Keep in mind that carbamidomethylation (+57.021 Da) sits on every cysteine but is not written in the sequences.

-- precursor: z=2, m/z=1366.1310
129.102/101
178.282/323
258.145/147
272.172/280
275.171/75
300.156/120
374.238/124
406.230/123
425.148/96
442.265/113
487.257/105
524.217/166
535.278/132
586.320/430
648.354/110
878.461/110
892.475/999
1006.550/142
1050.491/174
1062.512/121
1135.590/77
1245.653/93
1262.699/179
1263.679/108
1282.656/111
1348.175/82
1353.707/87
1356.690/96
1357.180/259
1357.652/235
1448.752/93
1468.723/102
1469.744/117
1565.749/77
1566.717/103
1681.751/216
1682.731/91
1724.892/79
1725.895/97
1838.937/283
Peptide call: CTYVVLDEADRMIDMGFEPDVQK
Confidence: high
Mods: only the fixed ones
Elemental formula: C117H183N29O40S3
Mass error: +4.9 ppm
Intensity explained: 26%
Bonds covered: 8 of 22
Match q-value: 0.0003
Protein's organism: Mus musculus
Stretches of unproven order: C1-Y3, V5-D10, R11-I13, M15-E18, P19-D20, Q22-K23
Annotation: y2 = 275.171, y3 = 374.238, y5 = 586.320, y9 = 1050.491, y13 = 1565.749, b3 = 425.148, b4 = 524.217, b13 = 1566.717, b14 = 1681.751, y1-H2O = 129.102, y2-NH3 = 258.145
Likely also present: KVVDYTTAKEFADSLGIPFLETSAK/2 at m/z 1365.72, with y4 = 406.230, b4 = 442.265, y6 = 648.354, b8 = 878.461, y8 = 892.475, b9 = 1006.550, b10 = 1135.590, y12 = 1262.699, b12 = 1353.707, y14 = 1448.752, b13 = 1468.723

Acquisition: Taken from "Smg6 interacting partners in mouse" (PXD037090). Organism: Mus musculus. Conditions of this sample: material: chromatoid body from testis; genotype: control (Smg6 floxed, Ngn3-Cre negative); extract: DDX4 immunoprecipitation (chromatoid body isolation). Proteins were cut into peptides with trypsin. Measured on LTQ Orbitrap Elite (HCD).